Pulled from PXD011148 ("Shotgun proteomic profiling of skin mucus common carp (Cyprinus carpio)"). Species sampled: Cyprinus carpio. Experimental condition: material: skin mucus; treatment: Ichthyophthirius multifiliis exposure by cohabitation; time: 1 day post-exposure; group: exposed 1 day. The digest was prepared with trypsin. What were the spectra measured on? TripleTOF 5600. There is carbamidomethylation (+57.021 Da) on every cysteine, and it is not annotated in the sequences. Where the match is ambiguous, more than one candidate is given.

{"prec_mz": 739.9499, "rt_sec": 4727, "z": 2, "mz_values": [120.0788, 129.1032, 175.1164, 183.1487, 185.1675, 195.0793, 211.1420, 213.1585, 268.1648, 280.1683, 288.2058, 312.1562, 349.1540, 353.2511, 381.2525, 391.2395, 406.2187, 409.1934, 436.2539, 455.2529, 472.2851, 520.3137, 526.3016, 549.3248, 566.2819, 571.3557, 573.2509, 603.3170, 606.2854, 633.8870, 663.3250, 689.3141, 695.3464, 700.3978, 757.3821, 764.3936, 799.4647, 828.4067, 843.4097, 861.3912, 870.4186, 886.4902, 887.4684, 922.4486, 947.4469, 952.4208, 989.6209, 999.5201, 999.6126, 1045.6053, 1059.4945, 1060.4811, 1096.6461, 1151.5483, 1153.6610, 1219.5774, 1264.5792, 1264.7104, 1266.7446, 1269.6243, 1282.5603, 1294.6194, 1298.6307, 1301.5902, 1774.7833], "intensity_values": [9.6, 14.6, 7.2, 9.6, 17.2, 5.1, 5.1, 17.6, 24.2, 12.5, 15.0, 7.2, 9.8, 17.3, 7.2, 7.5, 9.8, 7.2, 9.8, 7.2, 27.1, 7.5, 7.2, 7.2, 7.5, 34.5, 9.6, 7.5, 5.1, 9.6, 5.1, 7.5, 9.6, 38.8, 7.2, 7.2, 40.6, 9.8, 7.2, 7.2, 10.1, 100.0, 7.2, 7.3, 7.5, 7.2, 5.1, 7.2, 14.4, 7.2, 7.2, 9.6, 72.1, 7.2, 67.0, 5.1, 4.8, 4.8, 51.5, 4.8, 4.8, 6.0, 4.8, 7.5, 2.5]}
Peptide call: IVLGPLSVEVPVTR
Chance of being right: 99%
PTMs: none; Formula: C68H119N17O19; Theoretical neutral mass: 1477.8868 Da; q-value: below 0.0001; Neutral mass: 1477.885 Da
Fragment annotation: 175.1164 -> y1 | 183.1487 -> PL-28 internal | 185.1675 -> a2 | 211.1420 -> PL internal | 213.1585 -> b2 | 268.1648 -> LGP internal | 391.2395 -> y7-18^2+ | 455.2529 -> y4-17 | 472.2851 -> y4 | 571.3557 -> y5 | 633.8870 -> y12^2+ | 700.3978 -> y6 | 799.4647 -> y7 | 886.4902 -> y8 | 989.6209 -> b10-18 | 1096.6461 -> y10 | 1153.6610 -> y11 | 1266.7446 -> y12